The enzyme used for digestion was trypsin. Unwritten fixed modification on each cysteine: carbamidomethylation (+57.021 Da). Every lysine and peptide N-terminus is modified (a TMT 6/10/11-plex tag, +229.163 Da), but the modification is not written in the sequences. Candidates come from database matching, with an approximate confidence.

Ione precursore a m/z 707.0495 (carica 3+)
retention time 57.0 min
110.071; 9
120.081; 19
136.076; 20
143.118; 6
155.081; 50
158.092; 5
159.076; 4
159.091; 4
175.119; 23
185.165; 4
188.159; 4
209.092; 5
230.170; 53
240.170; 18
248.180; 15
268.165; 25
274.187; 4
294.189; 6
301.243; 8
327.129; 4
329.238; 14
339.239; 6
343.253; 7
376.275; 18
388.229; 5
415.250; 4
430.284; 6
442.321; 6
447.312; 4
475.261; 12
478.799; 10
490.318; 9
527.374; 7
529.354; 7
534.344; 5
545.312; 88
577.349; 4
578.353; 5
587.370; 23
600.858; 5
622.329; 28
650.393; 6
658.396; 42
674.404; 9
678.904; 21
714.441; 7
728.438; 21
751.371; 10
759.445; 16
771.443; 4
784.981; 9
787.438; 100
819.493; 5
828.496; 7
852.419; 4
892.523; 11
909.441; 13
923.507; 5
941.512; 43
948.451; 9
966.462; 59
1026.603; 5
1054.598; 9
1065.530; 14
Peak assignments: F immonium at 120.081; int. PG at 155.081; y1-NH3 at 158.092; int. GT at 159.076; y1 at 175.119; intact tag at 230.170; int. PGL at 268.165; y2 at 274.187; a1 at 301.243; b1 at 329.238; y3 at 388.229; b2 at 430.284; y4 at 475.261; b3 at 545.312; y5 at 622.329; b4 at 658.396; y6 at 751.371; a5 at 759.445; b5 at 787.438; y7 at 852.419; y8 at 909.441; b7-H2O at 923.507; b7 at 941.512; y9-H2O at 948.451; y9 at 966.462; a8 at 1026.603; b8 at 1054.598; y10 at 1065.530
Sequence: VTDIEPGLVGGTEFSNVR
Match probability: 0.99
Mods: only the fixed ones; Formula: C90[13C]4H152N23[15N]O31; Calculated mass: 2118.1160 Da; Cleavages seen: 16 of 17; Order not shown by the fragments: P6-G7